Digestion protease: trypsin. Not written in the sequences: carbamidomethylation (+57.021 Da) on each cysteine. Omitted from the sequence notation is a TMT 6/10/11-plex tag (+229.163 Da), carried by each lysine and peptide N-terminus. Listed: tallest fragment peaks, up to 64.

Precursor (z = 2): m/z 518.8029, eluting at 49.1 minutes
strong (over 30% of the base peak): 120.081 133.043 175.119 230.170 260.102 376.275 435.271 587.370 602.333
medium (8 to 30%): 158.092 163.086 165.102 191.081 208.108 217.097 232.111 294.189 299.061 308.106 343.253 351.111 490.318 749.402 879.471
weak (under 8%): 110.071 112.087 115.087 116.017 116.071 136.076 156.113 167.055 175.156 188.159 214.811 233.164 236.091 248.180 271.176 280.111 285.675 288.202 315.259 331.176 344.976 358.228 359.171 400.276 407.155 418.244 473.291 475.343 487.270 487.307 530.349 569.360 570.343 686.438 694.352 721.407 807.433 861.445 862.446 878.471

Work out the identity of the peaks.
112.087: imm(R-NH3); 120.081: imm(F); 158.092: y1-NH3; 175.119: y1; 230.170: cleaved tag; 271.176: y2-NH3; 288.202: y2; 315.259: a1; 343.253: b1; 400.276: b2; 407.155: int. GSDF; 418.244: y3-NH3; 435.271: y3; 487.307: b3; 602.333: b4; 694.352: y6; 721.407: a5; 749.402: b5

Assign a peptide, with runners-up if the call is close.
LGSDFIR 99%

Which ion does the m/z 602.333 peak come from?
m/z 602.333 is identified as b4, representing the first 4 residues (LGSD), charge 1+.

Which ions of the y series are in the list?
y1, y2, y3 and y6.